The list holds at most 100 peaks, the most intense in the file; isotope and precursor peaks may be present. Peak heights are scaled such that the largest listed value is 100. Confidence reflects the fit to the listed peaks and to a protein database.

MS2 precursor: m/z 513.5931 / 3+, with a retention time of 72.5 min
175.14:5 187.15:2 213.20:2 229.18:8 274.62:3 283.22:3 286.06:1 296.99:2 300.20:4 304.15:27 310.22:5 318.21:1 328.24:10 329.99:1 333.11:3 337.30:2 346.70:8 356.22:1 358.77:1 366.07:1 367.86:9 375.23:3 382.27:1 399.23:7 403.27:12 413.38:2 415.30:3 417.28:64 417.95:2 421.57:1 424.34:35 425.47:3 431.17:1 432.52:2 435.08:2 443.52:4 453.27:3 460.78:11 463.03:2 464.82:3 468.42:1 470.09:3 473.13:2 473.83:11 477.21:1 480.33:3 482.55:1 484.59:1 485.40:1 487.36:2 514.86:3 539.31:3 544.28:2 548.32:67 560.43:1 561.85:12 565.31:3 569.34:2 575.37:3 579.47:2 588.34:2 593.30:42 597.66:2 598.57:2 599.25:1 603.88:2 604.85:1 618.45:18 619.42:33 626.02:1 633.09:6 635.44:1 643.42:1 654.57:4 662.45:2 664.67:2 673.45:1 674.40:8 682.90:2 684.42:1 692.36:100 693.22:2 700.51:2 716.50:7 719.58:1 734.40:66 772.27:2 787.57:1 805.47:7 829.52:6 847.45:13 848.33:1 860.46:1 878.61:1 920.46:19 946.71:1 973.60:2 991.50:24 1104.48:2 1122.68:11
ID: TGC[Propionamide]FIVIDAMLER (confidence 70%); or other (confidence 30%)
Precursor neutral mass: 1537.757 Da
Annotation: 175.14 [y1], 304.15 [y2], 310.22 [y5^2+], 333.11 [b3], 346.70 [b6^2+], 367.86 [y6^2+], 399.23 [y3-18], 403.27 [b7^2+], 417.28 [y3], 424.34 [y7^2+], 460.78 [b8^2+], 464.82 [y8-18^2+], 473.83 [y8^2+], 480.33 [b4], 487.36 [b9-18^2+], 548.32 [y4], 561.85 [b10^2+], 565.31 [a5], 575.37 [b5-18], 593.30 [b5], 618.45 [b11^2+], 619.42 [y5], 692.36 [b6], 693.22 [b6 isotope], 734.40 [y6], 805.47 [b7], 847.45 [y7], 848.33 [y7 isotope], 920.46 [b8], 973.60 [b9-18], 991.50 [b9], 1122.68 [b10]

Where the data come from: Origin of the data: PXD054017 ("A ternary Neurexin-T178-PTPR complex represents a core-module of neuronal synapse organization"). The study's record names Mus musculus and Rattus norvegicus. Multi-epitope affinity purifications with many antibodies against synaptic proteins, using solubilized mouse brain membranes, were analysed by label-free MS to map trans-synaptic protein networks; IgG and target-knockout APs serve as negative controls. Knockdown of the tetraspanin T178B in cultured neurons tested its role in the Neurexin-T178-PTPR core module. Sample conditions: material: brain membrane fraction; treatment: affinity purification with anti-PTPRS; method: Orbitrap Elite, CID top10. The peptides result from digestion with trypsin. Precursors were fragmented using CID. The fragment scans are low resolution (about ±0.5 m/z).